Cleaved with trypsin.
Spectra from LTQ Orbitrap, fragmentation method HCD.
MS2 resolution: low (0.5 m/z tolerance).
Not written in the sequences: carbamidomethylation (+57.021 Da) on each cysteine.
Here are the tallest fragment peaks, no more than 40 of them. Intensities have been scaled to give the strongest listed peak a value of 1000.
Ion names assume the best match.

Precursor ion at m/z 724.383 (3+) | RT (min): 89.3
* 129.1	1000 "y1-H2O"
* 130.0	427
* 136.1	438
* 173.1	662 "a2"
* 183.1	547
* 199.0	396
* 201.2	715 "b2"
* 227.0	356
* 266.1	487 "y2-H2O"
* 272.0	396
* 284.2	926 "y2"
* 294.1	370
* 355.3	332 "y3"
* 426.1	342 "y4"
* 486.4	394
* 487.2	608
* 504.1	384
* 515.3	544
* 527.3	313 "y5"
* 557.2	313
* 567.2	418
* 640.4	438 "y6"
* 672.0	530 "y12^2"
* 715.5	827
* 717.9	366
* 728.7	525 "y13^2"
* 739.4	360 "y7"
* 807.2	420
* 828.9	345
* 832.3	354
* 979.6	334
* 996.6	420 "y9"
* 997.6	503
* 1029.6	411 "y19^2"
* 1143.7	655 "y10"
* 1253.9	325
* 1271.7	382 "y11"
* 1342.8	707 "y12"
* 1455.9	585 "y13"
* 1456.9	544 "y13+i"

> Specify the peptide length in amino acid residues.
The peptide is 20 residues long.

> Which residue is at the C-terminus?
K (lysine).

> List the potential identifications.
ISEDDGVLAQFKEVITAAHK [99%]

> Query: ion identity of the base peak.
The signal at m/z 129.1 is annotated y1-H2O: the last residue (K), charge 1+ after loss of water.

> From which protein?
Solute carrier family 3 member 2b isoform X1 (slc3a2b, A0ACD6B586), residues 173 to 192.

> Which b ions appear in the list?
b2.

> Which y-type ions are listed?
y2, y3, y4, y5, y6, y7, y9, y10, y11, y12, y13 and y19.